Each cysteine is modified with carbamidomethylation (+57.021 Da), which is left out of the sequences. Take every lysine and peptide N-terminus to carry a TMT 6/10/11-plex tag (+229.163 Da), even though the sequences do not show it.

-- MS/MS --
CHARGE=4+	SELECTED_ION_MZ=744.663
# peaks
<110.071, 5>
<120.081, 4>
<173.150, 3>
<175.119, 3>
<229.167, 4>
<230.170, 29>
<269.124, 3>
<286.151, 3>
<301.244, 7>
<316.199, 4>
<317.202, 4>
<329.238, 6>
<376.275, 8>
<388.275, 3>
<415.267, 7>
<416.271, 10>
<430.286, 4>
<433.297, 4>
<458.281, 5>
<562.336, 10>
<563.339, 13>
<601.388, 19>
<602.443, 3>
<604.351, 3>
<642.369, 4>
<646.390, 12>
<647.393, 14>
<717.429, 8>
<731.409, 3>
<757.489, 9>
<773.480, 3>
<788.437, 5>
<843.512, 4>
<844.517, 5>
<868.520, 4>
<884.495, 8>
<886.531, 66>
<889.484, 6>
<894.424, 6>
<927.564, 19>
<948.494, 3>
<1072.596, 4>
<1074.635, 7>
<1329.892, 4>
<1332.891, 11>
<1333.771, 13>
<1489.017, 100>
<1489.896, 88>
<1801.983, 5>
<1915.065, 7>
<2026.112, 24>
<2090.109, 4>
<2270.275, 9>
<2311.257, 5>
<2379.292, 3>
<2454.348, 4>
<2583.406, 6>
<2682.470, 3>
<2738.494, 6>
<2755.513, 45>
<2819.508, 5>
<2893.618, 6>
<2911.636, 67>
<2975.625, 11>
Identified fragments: cleaved tag = 230.170, a1 = 301.244, b1 = 329.238, y1 = 376.275, y2-NH3 = 416.271, a2 = 430.286, y2 = 433.297, b2 = 458.281, y4 = 601.388, b4-CH4SO = 642.369, y5 = 757.489, y6-H2O = 868.520, b6-CH4SO = 884.495, y6 = 886.531, b6 = 948.494, y8 = 1072.596, y12 = 1801.983, y13 = 1915.065, b14-CH4SO = 2026.112, b14 = 2090.109, y16 = 2270.275, b16-CH4SO = 2311.257, y18-CH4SO = 2454.348, y19-CH4SO = 2583.406, precursor = 2975.625
Leading candidate: VEM[+15.9949]TLEILNEKEADERPAGK [99%]
PTMs: oxidation on M3; Formula: C120[13C]12H222N29[15N]3O42S; Theoretical neutral mass: 2974.6254 Da; Matched intensity: 34%; Cleavages seen: 12 of 19; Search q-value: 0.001; Taxon: Homo sapiens; Observed mass: 2974.623 Da

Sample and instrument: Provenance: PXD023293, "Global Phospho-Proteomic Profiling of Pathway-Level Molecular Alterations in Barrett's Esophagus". Taxonomy: Homo sapiens. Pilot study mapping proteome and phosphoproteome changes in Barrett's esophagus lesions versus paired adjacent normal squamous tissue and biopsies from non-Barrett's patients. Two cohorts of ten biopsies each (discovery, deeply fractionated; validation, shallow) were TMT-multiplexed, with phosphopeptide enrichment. Recorded for this sample: material: esophageal biopsy; multiplexed: Barrett's esophagus, paired adjacent normal and non-Barrett's control biopsies. Digestion enzyme: trypsin. For these measurements the instrument was Q Exactive HF-X. Where isotope peaks gave a fragment's charge, it was converted to its singly charged m/z.